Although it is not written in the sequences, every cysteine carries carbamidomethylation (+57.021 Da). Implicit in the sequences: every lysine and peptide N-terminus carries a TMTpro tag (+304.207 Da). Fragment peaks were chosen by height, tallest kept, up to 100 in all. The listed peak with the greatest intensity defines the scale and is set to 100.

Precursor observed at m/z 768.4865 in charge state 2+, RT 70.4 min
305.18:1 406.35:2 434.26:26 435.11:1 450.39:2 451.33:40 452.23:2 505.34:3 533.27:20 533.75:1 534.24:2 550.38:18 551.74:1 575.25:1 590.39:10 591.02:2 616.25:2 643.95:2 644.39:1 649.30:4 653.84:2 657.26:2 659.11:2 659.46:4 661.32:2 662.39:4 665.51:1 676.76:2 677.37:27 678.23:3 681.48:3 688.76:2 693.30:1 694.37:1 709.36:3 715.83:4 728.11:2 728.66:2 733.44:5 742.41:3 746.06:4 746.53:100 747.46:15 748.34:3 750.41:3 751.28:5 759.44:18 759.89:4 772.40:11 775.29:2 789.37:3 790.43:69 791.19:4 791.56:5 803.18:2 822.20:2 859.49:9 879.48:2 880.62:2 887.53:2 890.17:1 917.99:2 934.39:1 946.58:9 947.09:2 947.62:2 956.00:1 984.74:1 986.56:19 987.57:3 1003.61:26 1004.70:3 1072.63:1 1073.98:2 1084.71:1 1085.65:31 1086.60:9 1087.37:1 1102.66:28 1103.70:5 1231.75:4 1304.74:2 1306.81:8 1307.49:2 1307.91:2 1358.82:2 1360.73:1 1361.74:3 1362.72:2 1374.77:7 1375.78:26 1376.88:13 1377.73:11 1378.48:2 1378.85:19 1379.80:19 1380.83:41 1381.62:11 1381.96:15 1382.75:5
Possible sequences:
1) EVGSLPVVK 0.99
Mods: only the fixed ones; Calculated monoisotopic mass: 1534.9580 Da; Error: +0.3 ppm; Bond coverage: 7 of 8; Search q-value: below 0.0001; Source protein: Sugar ABC transporter sugar-binding protein (KY5_6173, A0A291QHK6); Organism: Streptomyces formicae; Precursor neutral mass: 1534.958 Da; Order taken from the database: P6-V7
Explained peaks: 451.33 -> y1; 550.38 -> y2; 746.53 -> y4; 859.49 -> y5; 946.58 -> y6; 1003.61 -> y7; 1102.66 -> y8; 434.26 -> b1; 533.27 -> b2; 590.39 -> b3; 677.37 -> b4; 790.43 -> b5; 986.56 -> b7; 1085.65 -> b8; 659.46 -> b4-H2O; 772.40 -> b5-H2O; 505.34 -> a2; 759.44 -> prec-H2O^2; 435.11 -> b1 iso1; 452.23 -> y1 iso1; 678.23 -> b4 iso1; 747.46 -> y4 iso1; 987.57 -> b7 iso1; 1004.70 -> y7 iso1; 1086.60 -> b8 iso1; 1103.70 -> y8 iso1

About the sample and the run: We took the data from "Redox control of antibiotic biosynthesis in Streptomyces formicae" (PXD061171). Organism of origin: Streptomyces formicae. Digest: trypsin. Setup: Orbitrap Eclipse, CID. Fragments were measured at unit resolution, so match them within 0.5 m/z.